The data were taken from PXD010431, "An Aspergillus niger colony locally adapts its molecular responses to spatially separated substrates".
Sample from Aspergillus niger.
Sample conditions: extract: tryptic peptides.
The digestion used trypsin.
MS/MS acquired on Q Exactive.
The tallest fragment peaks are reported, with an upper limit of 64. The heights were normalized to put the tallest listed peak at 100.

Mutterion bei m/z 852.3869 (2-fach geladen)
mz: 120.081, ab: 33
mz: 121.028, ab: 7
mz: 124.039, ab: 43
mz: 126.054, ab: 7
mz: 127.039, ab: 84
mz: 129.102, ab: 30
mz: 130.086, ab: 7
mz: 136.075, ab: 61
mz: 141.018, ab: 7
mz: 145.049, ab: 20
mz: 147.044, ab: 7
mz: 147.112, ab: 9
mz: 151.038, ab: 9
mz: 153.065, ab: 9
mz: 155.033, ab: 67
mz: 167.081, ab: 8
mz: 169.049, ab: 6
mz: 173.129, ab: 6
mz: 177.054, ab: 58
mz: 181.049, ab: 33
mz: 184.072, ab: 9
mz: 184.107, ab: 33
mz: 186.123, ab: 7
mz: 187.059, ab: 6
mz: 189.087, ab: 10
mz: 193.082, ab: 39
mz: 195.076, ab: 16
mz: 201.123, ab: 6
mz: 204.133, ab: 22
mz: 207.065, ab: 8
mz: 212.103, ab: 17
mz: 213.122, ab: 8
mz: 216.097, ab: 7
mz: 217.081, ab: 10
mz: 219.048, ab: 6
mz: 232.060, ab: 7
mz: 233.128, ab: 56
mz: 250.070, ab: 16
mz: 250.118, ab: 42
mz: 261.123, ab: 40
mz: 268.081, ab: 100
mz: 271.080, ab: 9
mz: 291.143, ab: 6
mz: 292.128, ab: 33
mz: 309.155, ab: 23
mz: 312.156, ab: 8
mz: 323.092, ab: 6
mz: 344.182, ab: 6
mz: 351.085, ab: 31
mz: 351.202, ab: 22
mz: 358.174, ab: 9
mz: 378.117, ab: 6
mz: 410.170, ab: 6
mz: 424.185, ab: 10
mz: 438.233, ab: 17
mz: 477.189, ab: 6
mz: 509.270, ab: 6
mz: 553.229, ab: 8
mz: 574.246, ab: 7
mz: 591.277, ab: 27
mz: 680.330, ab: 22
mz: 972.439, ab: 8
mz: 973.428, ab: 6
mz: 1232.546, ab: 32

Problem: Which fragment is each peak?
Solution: 120.081 = immonium F | 129.102 = y_1-18 | 130.086 = y_1-17 | 136.075 = immonium Y | 147.112 = y_1 | 184.107 = a_2 | 186.123 = y_2-18 | 195.076 = b_2-17 | 204.133 = y_2 | 212.103 = b_2 | 291.143 = b_3-18 | 292.128 = b_3-17 | 309.155 = b_3 | 351.202 = y_3 | 358.174 = int. PPY | 424.185 = int. YPY | 438.233 = y_4 | 509.270 = y_5 | 553.229 = int. PYYE | 680.330 = y_7 | 972.439 = y_9 | 1232.546 = y_11

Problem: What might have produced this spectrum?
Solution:
1. NPPYPYYEGNASFGK (prob. 0.99)